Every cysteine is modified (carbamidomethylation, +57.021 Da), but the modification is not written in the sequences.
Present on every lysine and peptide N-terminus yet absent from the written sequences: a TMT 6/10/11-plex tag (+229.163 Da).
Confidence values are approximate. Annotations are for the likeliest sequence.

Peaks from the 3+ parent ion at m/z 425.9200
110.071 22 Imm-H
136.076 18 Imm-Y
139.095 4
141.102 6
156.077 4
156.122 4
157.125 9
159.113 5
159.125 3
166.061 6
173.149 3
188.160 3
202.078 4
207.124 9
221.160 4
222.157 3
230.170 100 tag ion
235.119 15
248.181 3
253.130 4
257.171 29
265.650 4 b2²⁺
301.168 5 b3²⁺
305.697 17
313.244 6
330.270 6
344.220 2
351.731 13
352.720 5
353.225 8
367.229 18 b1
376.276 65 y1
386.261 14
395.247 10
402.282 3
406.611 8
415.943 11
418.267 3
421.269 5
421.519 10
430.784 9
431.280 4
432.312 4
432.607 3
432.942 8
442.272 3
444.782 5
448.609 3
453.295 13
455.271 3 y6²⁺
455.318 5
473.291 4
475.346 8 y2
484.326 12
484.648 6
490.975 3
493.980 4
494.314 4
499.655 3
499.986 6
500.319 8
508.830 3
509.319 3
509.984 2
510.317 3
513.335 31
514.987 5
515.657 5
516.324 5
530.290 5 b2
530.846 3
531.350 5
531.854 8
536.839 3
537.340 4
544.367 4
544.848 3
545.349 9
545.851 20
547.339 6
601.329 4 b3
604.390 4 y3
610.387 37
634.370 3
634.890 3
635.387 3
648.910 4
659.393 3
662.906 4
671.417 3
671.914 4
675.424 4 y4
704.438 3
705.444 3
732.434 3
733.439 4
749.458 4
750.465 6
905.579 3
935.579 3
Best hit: HYAAEVK (fairly confident, 95%)
Molecular formula: C53[13C]8H96N12[15N]2O15; Calculated mass: 1274.7389 Da; Error: -0.5 ppm; Explained intensity: 32%; Measured neutral mass: 1274.738 Da

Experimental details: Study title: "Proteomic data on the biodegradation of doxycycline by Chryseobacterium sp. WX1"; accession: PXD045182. This sample is of Chryseobacterium sp. P567 origin. Conditions of this sample: strain: WX1; material: cells; time: 24 h; medium: doxycycline degradation medium. For digestion, trypsin was used. Recorded with HCD fragmentation (instrument: Orbitrap Exploris 480).